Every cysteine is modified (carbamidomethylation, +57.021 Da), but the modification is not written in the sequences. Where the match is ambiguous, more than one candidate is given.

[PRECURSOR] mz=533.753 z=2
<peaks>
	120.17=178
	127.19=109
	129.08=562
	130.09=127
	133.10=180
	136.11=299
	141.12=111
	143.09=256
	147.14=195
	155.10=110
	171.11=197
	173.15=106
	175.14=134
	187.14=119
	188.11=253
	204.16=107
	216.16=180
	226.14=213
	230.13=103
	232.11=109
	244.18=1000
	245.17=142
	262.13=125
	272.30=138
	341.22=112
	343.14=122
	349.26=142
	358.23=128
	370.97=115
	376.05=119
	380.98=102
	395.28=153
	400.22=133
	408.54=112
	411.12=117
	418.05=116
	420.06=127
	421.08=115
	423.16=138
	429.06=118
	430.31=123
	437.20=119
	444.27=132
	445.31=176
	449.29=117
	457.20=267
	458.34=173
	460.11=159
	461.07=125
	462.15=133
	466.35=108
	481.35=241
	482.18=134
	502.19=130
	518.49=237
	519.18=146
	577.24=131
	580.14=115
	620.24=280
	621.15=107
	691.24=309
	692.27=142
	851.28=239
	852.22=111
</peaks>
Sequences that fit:
1. NTCAYGGVPK 0.99
Modified residues: only the fixed ones; Formula: C45H71N13O15S; Monoisotopic mass: 1065.4913 Da; Intensity explained: 42%; Bond coverage: 8 of 9; Measured neutral mass: 1065.491 Da; Order taken from the database: N1-T2
What each peak is:
<peaks>
	120.17=178 none
	127.19=109 none
	129.08=562 y1-H2O
	130.09=127 none
	133.10=180 none
	136.11=299 Y immonium
	141.12=111 none
	143.09=256 none
	147.14=195 y1
	155.10=110 none
	171.11=197 none
	173.15=106 none
	175.14=134 none
	187.14=119 none
	188.11=253 a2
	204.16=107 none
	216.16=180 b2
	226.14=213 y2-H2O
	230.13=103 none
	232.11=109 none
	244.18=1000 y2
	245.17=142 none
	262.13=125 none
	272.30=138 none
	341.22=112 none
	343.14=122 y3
	349.26=142 none
	358.23=128 none
	370.97=115 none
	376.05=119 b3
	380.98=102 none
	395.28=153 none
	400.22=133 y4
	408.54=112 none
	411.12=117 none
	418.05=116 none
	420.06=127 none
	421.08=115 none
	423.16=138 none
	429.06=118 b4-H2O
	430.31=123 none
	437.20=119 none
	444.27=132 none
	445.31=176 none
	449.29=117 none
	457.20=267 y5
	458.34=173 none
	460.11=159 none
	461.07=125 none
	462.15=133 none
	466.35=108 none
	481.35=241 none
	482.18=134 none
	502.19=130 none
	518.49=237 none
	519.18=146 none
	577.24=131 none
	580.14=115 none
	620.24=280 y6
	621.15=107 y6 13C
	691.24=309 y7
	692.27=142 y7 13C
	851.28=239 y8
	852.22=111 y8 13C
</peaks>

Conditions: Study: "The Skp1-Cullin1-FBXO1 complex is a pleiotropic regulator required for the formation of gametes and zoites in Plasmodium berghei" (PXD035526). Sampled organism(s): Plasmodium berghei anka. Experimental condition: strain: ANKA; extract: anti-HA co-immunoprecipitation. MS2 resolution: low (0.5 m/z tolerance).